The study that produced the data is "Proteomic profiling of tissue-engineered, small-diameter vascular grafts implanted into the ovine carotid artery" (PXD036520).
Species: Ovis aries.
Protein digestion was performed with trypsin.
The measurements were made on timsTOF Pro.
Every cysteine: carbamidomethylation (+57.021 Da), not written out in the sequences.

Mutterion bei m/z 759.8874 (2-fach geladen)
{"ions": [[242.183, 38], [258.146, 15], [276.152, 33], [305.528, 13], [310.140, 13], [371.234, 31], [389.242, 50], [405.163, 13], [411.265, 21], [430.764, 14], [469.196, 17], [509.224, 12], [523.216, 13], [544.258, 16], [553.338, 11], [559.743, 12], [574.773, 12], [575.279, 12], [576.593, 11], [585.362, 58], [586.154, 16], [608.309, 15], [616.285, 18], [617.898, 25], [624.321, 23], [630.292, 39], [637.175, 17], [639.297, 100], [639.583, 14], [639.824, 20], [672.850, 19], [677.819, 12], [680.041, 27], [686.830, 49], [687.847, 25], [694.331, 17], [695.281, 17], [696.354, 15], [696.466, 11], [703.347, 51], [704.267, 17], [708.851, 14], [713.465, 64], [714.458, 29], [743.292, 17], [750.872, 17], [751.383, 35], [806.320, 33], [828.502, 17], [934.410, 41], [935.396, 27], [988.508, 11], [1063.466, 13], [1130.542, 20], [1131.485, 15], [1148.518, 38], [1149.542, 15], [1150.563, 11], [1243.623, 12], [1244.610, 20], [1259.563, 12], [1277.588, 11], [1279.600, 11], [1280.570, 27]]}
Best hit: LKECCDKPVLEK
Confidence: high, 99%
Alternatives: none in contention
Mods: only the fixed ones
Elemental formula: C64H111N17O21S2
Mass error: +1.4 ppm
Precursor neutral mass: 1517.760 Da
Order not fixed by the main ion series: C5-D6, P8-V9
Identified fragments: 242.18 [b2]; 258.15 [y2-H2O]; 276.15 [y2]; 371.23 [b3]; 389.24 [y3]; 574.77 [y9++]; 575.28 [y9++ 13C]; 585.36 [y5]; 630.29 [y10-H2O++]; 639.30 [y10++]; 677.82 [b11-H2O++]; 686.83 [b11++]; 694.33 [y11-H2O++]; 703.35 [y11++]; 713.47 [y6]; 750.87 [precursor-H2O++]; 751.38 [precursor-NH3++]; 806.32 [b6]; 934.41 [b7]; 988.51 [y8]; 1130.54 [b9]; 1243.62 [b10]; 1259.56 [y10-H2O]; 1277.59 [y10]